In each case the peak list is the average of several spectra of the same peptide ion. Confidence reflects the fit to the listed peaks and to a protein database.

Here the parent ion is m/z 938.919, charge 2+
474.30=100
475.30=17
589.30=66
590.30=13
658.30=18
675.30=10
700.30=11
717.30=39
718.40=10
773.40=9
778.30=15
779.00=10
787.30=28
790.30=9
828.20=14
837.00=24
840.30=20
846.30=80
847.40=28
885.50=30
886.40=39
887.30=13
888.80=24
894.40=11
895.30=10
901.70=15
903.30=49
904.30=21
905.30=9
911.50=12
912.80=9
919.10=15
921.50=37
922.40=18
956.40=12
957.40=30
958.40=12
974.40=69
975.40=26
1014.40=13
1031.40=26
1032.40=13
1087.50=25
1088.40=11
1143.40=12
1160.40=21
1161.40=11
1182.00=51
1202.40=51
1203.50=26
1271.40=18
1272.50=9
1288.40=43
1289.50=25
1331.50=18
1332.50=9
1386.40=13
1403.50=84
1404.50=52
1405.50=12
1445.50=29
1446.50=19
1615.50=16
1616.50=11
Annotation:
| m/z | ion |
|---|---|
| 474.30 | y_4 |
| 1403.50 | b_12 |
| 846.30 | y_7 |
| 974.40 | y_8 |
| 589.30 | y_5 |
| 1404.50 | b_12 iso1 |
| 1202.40 | y_10 |
| 903.30 | b_8 |
| 1288.40 | b_11 |
| 886.40 | b_8-NH3 |
| 717.30 | y_6 |
| 957.40 | y_8-NH3 |
| 1445.50 | y_12 |
| 787.30 | y_13++ |
| 847.40 | y_7 iso1 |
| 975.40 | y_8 iso1 |
| 1031.40 | b_9 |
| 1203.50 | y_10 iso1 |
| 1289.50 | b_11 iso1 |
| 1087.50 | y_9 |
| 837.00 | y_14++ |
| 904.30 | b_8 iso1 |
| 1160.40 | b_10 |
| 1446.50 | y_12 iso1 |
| 658.30 | b_6-NH3 |
| 1331.50 | y_11 |
| 1271.40 | b_11-NH3 |
| 475.30 | y_4 iso1 |
| 1615.50 | b_14 |
| 1032.40 | b_9 iso1 |
| 1014.40 | b_9-NH3 |
| 590.30 | y_5 iso1 |
| 887.30 | b_8-NH3 iso1 |
| 956.40 | y_8-H2O |
| 1143.40 | b_10-NH3 |
| 958.40 | y_8-NH3 iso1 |
| 1088.40 | y_9 iso1 |
| 1161.40 | b_10 iso1 |
| 1616.50 | b_14 iso1 |
| 700.30 | y_6-NH3 |
| 675.30 | b_6 |
| 718.40 | y_6 iso1 |
| 1332.50 | y_11 iso1 |
| 773.40 | b_7-NH3 |
| 790.30 | b_7 |
| 1272.50 | b_11-NH3 iso1 |
Top candidate: GFVQNEDIQEQDPDSR
Reliability: 99%
Modified residues: none
Formula: C77H117N23O32
Explained intensity: 80%
Cleavages seen: 12 of 15
Order taken from the database: G1-F2, P13-D14, S15-R16

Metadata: Organism of origin: Rattus norvegicus. MS/MS fragmentation: CID. MS2 resolution: low (0.5 m/z tolerance).